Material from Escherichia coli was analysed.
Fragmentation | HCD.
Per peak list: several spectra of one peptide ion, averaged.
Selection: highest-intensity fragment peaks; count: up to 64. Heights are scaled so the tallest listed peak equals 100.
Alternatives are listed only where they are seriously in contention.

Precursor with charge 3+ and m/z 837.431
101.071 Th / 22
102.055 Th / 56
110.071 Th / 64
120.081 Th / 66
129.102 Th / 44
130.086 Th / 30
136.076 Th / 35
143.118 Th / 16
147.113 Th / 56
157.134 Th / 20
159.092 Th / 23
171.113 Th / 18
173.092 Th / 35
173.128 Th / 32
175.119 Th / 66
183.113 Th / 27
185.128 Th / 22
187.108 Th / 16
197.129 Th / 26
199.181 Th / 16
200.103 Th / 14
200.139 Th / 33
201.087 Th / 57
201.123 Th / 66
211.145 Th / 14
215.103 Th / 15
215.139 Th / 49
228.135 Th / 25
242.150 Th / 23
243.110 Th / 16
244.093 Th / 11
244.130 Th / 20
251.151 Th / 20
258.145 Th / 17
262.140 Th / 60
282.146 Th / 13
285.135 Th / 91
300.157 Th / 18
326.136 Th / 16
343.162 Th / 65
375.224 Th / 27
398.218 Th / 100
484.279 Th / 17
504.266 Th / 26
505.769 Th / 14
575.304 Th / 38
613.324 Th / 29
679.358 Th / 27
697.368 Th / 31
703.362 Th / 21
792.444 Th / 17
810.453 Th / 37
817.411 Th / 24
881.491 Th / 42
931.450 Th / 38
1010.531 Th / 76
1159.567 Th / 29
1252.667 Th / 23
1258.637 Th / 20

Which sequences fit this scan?
1. FHLPTTLAELEVDINNQAEIDK: 99%

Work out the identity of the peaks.
398.218 -> b3+, 285.135 -> b2+, 1010.531 -> b9+, 120.081 -> imm. F, 343.162 -> int. DIN, 110.071 -> imm. H, 262.140 -> y2+, 201.087 -> int. AE, 102.055 -> imm. E, 147.113 -> y1+, 215.139 -> int. TL, 129.102 -> y1-H2O+, 881.491 -> b8+, 931.450 -> y8+, 575.304 -> y5+, 810.453 -> b7+, 173.092 -> int. AE-CO, 200.139 -> int. IN-CO, 697.368 -> b6+, 130.086 -> y1-NH3+, 1159.567 -> y10+, 613.324 -> int. PTTLAE, 679.358 -> b6-H2O+, 375.224 -> y3+, 504.266 -> y4+, 197.129 -> int. TL-H2O, 228.135 -> int. IN, 817.411 -> y7+, 1252.667 -> b11+, 185.128 -> int. LA, 101.071 -> imm. Q, 703.362 -> y6+, 244.130 -> y2-H2O+, 157.134 -> int. LA-CO, 251.151 -> int. HL, 1258.637 -> y11+, 300.157 -> int. PTT, 792.444 -> b7-H2O+, 484.279 -> int. PTTLA, 243.110 -> int. NQ, 187.108 -> int. VD-CO, 215.103 -> int. VD, 505.769 -> b9++, 211.145 -> int. LP, 200.103 -> int. QA, 282.146 -> int. PTT-H2O

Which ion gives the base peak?
m/z 398.218 is assigned as b3+, that is, the first 3 residues (FHL), charge 1+.

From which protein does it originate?
Hydroxycarboxylate dehydrogenase A (hcxA, P45579), residues 305 to 326.